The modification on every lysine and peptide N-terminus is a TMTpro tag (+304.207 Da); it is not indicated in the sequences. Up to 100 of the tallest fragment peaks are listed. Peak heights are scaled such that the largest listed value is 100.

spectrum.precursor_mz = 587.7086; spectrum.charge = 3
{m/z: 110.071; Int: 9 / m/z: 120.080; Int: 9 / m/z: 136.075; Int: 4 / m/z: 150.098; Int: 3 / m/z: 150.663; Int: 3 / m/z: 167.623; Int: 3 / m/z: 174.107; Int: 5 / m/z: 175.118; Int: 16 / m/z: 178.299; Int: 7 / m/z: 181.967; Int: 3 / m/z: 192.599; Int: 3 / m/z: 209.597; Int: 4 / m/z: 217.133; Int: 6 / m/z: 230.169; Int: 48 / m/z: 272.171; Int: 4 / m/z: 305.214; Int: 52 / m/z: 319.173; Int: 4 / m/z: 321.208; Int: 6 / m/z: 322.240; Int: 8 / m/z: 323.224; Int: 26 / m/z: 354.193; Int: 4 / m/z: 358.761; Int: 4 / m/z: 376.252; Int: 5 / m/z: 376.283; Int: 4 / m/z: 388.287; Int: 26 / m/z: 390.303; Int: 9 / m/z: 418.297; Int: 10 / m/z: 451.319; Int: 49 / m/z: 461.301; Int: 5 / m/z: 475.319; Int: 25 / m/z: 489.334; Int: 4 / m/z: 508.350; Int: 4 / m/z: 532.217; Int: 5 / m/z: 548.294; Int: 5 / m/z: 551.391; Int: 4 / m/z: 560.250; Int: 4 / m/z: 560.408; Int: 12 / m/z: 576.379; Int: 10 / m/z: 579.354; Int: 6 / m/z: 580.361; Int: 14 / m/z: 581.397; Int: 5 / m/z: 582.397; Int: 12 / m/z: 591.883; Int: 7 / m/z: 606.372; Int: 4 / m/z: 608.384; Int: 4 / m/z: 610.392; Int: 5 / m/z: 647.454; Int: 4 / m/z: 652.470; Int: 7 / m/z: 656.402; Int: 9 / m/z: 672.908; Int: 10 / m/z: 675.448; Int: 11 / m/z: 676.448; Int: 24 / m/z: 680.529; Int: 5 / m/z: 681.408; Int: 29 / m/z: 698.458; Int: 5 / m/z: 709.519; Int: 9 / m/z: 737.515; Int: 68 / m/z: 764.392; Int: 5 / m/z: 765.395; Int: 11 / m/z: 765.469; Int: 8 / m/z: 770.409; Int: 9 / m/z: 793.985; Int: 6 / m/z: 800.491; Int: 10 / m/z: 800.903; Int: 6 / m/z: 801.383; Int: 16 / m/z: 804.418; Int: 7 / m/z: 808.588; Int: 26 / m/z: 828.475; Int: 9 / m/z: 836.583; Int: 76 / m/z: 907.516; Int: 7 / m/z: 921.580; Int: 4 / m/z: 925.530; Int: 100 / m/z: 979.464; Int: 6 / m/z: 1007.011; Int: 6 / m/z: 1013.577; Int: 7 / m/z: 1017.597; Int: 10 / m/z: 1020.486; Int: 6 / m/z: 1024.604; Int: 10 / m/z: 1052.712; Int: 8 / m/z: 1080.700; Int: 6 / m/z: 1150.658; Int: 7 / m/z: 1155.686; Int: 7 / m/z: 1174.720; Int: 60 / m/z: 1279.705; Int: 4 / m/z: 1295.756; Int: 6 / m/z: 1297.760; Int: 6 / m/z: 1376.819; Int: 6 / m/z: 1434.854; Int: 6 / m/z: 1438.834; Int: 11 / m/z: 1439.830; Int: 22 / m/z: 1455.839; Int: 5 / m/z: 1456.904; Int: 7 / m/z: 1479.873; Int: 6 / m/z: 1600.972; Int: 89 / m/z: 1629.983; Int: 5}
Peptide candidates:
1. KVPFTEK: near certain, 99%
Formula: C64[13C]21H140N12[15N]6O20
Intensity explained: 37%
Bonds covered: 6 of 6
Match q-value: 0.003
Protein's organism: Mus musculus
Residues the ladder does not order: none
Annotation: imm F 120.080 | tag ion 305.214 | y1 451.319 | y2 580.361 | y3 681.408 | a1 709.519 | b1 737.515 | a2 808.588 | y4 828.475 | b2 836.583 | y5-H2O 907.516 | y5 925.530 | y6 1024.604 | a4 1052.712 | b4 1080.700

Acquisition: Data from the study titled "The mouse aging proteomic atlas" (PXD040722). The sample is from Mus musculus. Recorded for this sample: strain: C57BL/6J; genotype: wild type; mixed in run: ages 6, 15, 24 and 30 months. Digestion protease: trypsin. MS instrument: Orbitrap Fusion Lumos.